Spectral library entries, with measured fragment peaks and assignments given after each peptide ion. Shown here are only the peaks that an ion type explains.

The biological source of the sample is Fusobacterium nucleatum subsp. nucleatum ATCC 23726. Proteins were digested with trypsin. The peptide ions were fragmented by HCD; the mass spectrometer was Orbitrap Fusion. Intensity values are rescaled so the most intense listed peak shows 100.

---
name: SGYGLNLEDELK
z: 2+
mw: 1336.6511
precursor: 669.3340
mz_array: [1030.54, 1013.52, 973.52, 860.44, 843.42, 746.40, 688.34, 660.33, 633.31, 615.30, 575.25, 504.27, 472.21, 460.22, 389.24, 374.12, 371.23, 365.15, 358.16, 347.14, 337.15, 308.12, 290.11, 285.15, 278.11, 260.20, 245.08, 243.13, 242.19, 228.13, 221.09, 200.14, 193.10, 171.11, 147.11, 145.06, 143.12, 136.08, 130.09, 129.10]
intensity_array: [32, 3, 9, 29, 6, 15, 2, 2, 18, 5, 3, 14, 4, 4, 6, 5, 7, 9, 5, 4, 3, 6, 3, 4, 4, 14, 5, 2, 3, 8, 9, 9, 7, 5, 19, 3, 4, 100, 9, 15]
annotation: ["y9", "y9-NH3", "y8", "y7", "y7-NH3", "y6", "b7-NH3", "prec-H2O++", "y5", "y5-H2O", "b6-NH3", "y4", "NLED internal", "b5-H2O", "y3", "EDE internal", "y3-H2O", "b4", "LED internal", "b4-H2O", "a4", "b3", "b3-H2O", "GLN internal", "GYG internal", "y2", "ED internal", "LE internal", "y2-H2O", "LN internal", "GY internal", "LN-CO internal", "GY-CO internal", "GL internal", "y1", "b2", "GL-CO internal", "Y immonium", "y1-NH3", "y1-H2O"]
Match probability: 0.99

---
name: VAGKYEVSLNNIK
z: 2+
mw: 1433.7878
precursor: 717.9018
mz_array: [1264.69, 1175.62, 1079.58, 1062.55, 1061.55, 947.52, 916.50, 834.43, 816.43, 787.47, 747.40, 709.38, 688.40, 668.37, 648.34, 632.85, 631.32, 630.33, 624.34, 604.34, 601.37, 584.34, 519.30, 501.28, 488.29, 478.23, 471.26, 429.21, 374.24, 357.21, 356.23, 349.19, 342.18, 293.11, 260.20, 257.16, 229.09, 228.13, 200.14, 186.12, 171.11, 147.11, 143.12, 136.08, 130.09, 129.10]
intensity_array: [7, 6, 60, 9, 6, 5, 47, 9, 5, 32, 9, 4, 32, 11, 14, 10, 9, 7, 5, 8, 11, 6, 14, 12, 17, 5, 10, 10, 12, 5, 9, 5, 4, 8, 9, 15, 9, 8, 4, 84, 18, 15, 15, 9, 8, 100]
annotation: ["y11", "b11", "y9", "y9-NH3", "b10", "b9", "y8", "b8", "b8-H2O", "y7", "b7", "prec-NH3++", "y6", "y12++", "b6", "y11++", "b6-NH3", "b6-H2O", "y11-NH3++", "y10++", "y5", "y5-NH3", "b5", "b5-H2O", "y4", "GKYE internal", "y4-NH3", "SLNN internal", "y3", "y3-NH3", "b4", "GKY internal", "LNN internal", "YE internal", "y2", "AGK internal", "NN internal", "b3", "a3", "GK internal", "b2", "y1", "a2", "Y immonium", "y1-NH3", "y1-H2O"]
Match probability: 0.99

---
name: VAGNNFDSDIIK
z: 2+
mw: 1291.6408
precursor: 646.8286
mz_array: [1193.58, 1176.56, 1122.55, 1105.52, 1065.52, 1048.49, 951.48, 934.45, 837.44, 690.37, 575.34, 488.31, 439.20, 433.18, 431.18, 373.28, 357.16, 342.18, 318.09, 316.15, 286.12, 262.12, 260.20, 243.11, 234.13, 228.14, 172.07, 171.11, 147.11, 143.12, 130.09, 129.10, 129.07, 120.08]
intensity_array: [23, 11, 54, 18, 14, 7, 32, 13, 54, 73, 54, 13, 9, 5, 18, 19, 7, 6, 15, 12, 9, 9, 47, 11, 5, 17, 17, 71, 60, 100, 22, 26, 7, 16]
annotation: ["y11", "y11-NH3", "y10", "y10-NH3", "y9", "y9-NH3", "y8", "y8-NH3", "y7", "y6", "y5", "y4", "b5-NH3", "GNNF internal", "DSDI internal", "y3", "AGNN internal", "b4", "DSD internal", "SDI internal", "GNN internal", "NF internal", "y2", "AGN internal", "NF-CO internal", "b3", "GN internal", "b2", "y1", "a2", "y1-NH3", "y1-H2O", "AG internal", "F immonium"]
Match probability: 0.99

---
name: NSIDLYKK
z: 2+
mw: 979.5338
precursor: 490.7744
mz_array: [866.50, 779.47, 666.38, 649.36, 648.37, 551.36, 482.26, 438.27, 433.75, 424.75, 420.26, 413.17, 412.19, 392.18, 390.24, 342.20, 333.70, 316.15, 315.17, 297.16, 292.17, 277.15, 275.21, 257.20, 249.16, 229.12, 202.08, 201.12, 185.06, 184.07, 183.11, 174.09, 173.13, 147.11, 136.08, 130.09, 129.10]
intensity_array: [22, 40, 91, 9, 12, 35, 8, 32, 7, 3, 3, 5, 4, 11, 4, 18, 3, 15, 12, 13, 41, 4, 51, 11, 5, 22, 54, 20, 4, 13, 8, 57, 38, 34, 43, 21, 100]
annotation: ["y7", "y6", "y5", "y5-NH3", "y5-H2O", "y4", "prec-NH3++", "y3", "y7++", "y7-H2O++", "y3-H2O", "b4-NH3", "b4-H2O", "DLY internal", "y6++", "IDL internal", "y5++", "SID internal", "b3", "b3-H2O", "YK internal", "LY internal", "y2", "y2-H2O", "LY-CO internal", "ID internal", "b2", "SI internal", "b2-NH3", "b2-H2O", "SI-H2O internal", "a2", "SI-CO internal", "y1", "Y immonium", "y1-NH3", "y1-H2O"]
Match probability: 0.99

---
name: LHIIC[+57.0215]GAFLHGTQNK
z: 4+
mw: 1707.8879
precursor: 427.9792
mz_array: [944.49, 798.42, 797.43, 694.37, 684.35, 666.34, 547.29, 536.78, 530.26, 529.28, 508.28, 490.27, 477.32, 472.75, 449.33, 424.20, 399.22, 398.22, 389.22, 372.19, 371.21, 364.24, 346.23, 342.68, 336.24, 334.17, 333.67, 308.17, 296.14, 289.10, 276.14, 261.16, 251.15, 244.13, 223.16, 219.11, 218.06, 195.09, 191.12, 147.11]
intensity_array: [3, 4, 6, 4, 31, 8, 29, 5, 4, 6, 3, 8, 12, 5, 4, 5, 8, 5, 3, 7, 3, 87, 6, 25, 5, 3, 2, 2, 3, 7, 13, 11, 100, 4, 13, 3, 4, 7, 4, 10]
annotation: ["y8", "y14++", "y7", "b6", "y6", "y6-H2O", "y5", "y10++", "y5-NH3", "y5-H2O", "y9++", "y4", "b4", "y8++", "a4", "HGTQ internal", "y7++", "FLH internal", "y3", "y3-NH3", "y3-H2O", "b3", "b3-H2O", "y6++", "a3", "y6-NH3++", "y6-H2O++", "LHG internal", "HGT internal", "C[+57.0215]GA internal", "GAF internal", "y2", "b2", "y2-NH3", "a2", "AF internal", "C[+57.0215]G internal", "HG internal", "AF-CO internal", "y1"]
Match probability: 0.99